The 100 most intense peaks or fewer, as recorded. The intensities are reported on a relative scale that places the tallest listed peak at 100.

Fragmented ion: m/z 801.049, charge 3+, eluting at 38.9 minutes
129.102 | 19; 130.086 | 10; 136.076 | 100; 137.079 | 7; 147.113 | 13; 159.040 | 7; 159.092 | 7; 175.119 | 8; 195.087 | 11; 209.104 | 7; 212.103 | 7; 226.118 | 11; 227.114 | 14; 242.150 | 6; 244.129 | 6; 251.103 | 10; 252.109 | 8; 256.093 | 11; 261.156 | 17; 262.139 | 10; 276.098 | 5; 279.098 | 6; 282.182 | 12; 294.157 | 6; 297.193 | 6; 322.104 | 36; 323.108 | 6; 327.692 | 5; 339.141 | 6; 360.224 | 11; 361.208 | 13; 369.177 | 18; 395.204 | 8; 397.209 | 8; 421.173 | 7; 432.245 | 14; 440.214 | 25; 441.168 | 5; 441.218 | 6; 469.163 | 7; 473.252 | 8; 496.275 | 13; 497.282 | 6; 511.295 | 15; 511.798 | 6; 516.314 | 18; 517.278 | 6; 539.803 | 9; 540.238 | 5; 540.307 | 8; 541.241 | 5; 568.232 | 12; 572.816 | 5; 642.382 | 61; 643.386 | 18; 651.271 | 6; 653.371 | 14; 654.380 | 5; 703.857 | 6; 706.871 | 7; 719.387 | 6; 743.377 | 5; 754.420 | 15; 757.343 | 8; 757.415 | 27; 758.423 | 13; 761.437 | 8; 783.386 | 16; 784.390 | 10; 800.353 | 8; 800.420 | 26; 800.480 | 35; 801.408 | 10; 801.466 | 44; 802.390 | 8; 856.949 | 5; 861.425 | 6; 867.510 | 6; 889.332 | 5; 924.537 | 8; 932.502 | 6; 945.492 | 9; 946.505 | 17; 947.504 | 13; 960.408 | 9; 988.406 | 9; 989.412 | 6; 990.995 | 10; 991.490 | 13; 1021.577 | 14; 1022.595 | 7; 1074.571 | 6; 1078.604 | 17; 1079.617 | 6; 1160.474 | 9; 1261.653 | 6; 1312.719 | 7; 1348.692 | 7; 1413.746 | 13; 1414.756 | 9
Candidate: [Carbamyl]-DYVNC[Carbamidomethyl]GHVTAYGPGLTHGVVNK
P(correct): 0.99
Theoretical neutral mass: 2400.1281 Da; Species: Homo sapiens; Neutral mass: 2400.125 Da; Residues whose order the peaks leave open: N4-H7, G18-V19
Fragment matches: 147.113 is y1+; 261.156 is y2+; 360.224 is y3+; 516.314 is y5+; 653.371 is y6+; 754.420 is y7+; 867.510 is y8+; 924.537 is y9+; 1021.577 is y10+; 511.295 is y10++; 1078.604 is y11+; 539.803 is y11++; 1312.719 is y13+; 1413.746 is y14+; 990.995 is y19++; 159.040 is b1+; 322.104 is b2+; 421.173 is b3+; 889.332 is b7+; 988.406 is b8+; 1160.474 is b10+; 129.102 is y1-H2O+; 130.086 is y1-NH3+; 244.129 is y2-NH3+; 212.103 is internal GPG; 294.157 is internal GHV; 395.204 is internal GHVT; 469.163 is internal NC[Carbamidomethyl]GH; 136.076 is Y immonium; 137.079 is Y immonium iso1; 323.108 is b2+ iso1; 511.798 is y10++ iso1; 540.307 is y11++ iso1; 654.380 is y6+ iso1; 989.412 is b8+ iso1; 991.490 is y19++ iso1; 1079.617 is y11+ iso1; 1414.756 is y14+ iso1

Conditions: Sample species: Homo sapiens. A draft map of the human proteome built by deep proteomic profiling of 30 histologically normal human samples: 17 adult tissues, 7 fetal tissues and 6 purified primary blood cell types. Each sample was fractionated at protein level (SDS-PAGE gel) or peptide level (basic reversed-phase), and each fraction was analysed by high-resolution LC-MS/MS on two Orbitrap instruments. Recorded for this sample: clinical group: histologically normal; time: adult; material: monocytes; extract: basic reversed-phase peptide fractionation; method: basic reversed-phase fractionation, LTQ Orbitrap Elite; fraction: 11. The technique used to fragment the peptides was HCD.